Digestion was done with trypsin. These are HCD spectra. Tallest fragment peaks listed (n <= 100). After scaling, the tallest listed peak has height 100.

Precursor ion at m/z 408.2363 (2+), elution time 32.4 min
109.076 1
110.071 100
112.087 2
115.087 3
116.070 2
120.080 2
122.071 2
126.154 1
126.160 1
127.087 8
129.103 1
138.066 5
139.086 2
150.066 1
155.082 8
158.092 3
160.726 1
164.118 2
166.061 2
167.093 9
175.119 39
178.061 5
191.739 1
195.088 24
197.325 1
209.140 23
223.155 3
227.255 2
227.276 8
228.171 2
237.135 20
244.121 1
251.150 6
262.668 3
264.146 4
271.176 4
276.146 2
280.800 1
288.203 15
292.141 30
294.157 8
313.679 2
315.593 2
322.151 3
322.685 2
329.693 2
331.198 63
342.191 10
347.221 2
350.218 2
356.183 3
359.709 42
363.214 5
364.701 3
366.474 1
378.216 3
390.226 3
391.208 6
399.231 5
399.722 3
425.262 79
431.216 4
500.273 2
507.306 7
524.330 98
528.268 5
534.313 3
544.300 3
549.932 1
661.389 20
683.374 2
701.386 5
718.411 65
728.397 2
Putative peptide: PGHVHLR (prob. 0.99)
Mods: none
Formula: C36H58N14O8
Matched intensity: 88%
Cleavages seen: 6 of 6
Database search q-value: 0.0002
Termini: one end was not made by the enzyme
Order not fixed by the main ion series: none
Peak annotations:
175.12 → y1
288.20 → y2
425.26 → y3
524.33 → y4
262.67 → y4^2
661.39 → y5
331.20 → y5^2
718.41 → y6
359.71 → y6^2
155.08 → b2
292.14 → b3
391.21 → b4
528.27 → b5
158.09 → y1-NH3
271.18 → y2-NH3
507.31 → y4-NH3
322.69 → y5-NH3^2
701.39 → y6-NH3
127.09 → a2
264.15 → a3
363.21 → a4
500.27 → a5
399.23 → precursor-H2O^2
399.72 → precursor-NH3^2
167.09 → int GH-CO
195.09 → int GH
209.14 → int HV-CO
223.16 → int HL-CO
237.14 → int HV
251.15 → int HL
294.16 → int GHV
350.22 → int VHL
431.22 → int GHVH
110.07 → Imm-H
112.09 → Imm-R-NH3